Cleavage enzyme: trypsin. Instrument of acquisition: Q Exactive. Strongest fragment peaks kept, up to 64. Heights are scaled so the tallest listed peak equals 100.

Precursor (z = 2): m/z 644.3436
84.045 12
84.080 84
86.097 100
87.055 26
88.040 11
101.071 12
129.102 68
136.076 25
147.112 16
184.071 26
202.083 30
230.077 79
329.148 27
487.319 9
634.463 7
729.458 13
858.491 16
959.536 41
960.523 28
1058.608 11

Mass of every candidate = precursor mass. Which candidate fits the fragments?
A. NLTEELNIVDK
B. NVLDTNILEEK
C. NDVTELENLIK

Answer: C

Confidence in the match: confident
Peaks accounted for: y_1 147.11, y_4 487.32, y_6 729.46, y_7 858.49, y_8 959.54, y_9 1058.61, b_2 230.08, b_3 329.15, y_1-H2O 129.10, a_1 87.06, a_2 202.08, imm. E-H2O 84.05, imm. K-NH3 84.08, imm. L/I 86.10, imm. D 88.04